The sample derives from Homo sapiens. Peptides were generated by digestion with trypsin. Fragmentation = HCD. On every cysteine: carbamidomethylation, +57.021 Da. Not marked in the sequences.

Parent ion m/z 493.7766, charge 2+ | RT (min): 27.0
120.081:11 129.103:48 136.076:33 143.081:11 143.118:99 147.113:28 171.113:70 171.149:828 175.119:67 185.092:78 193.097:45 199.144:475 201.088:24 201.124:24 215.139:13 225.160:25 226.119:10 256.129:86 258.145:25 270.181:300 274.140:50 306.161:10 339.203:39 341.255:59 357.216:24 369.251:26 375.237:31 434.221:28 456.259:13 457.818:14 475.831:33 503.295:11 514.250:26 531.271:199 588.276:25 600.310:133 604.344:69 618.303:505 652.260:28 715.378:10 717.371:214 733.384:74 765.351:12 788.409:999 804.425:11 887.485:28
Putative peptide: VVAVSPQMR, confident, 99%
Precursor error: +0.8 ppm; Share of listed intensity explained: 82%; Source protein: Transformation/transcription domain-associated protein (TRRAP, Q9Y4A5); Observed mass: 985.539 Da; Order taken from the database: none
Fragment assignments:
175.119  y1
306.161  y2
434.221  y3
531.271  y4
618.303  y5
717.371  y6
788.409  y7
887.485  y8
199.144  b2
270.181  b3
369.251  b4
514.250  y4-NH3
171.149  a2
341.255  a4
143.118  int. VA-CO
171.113  int. VA
185.092  int. SP
226.119  int. PQ
258.145  int. AVS
357.216  int. VAVS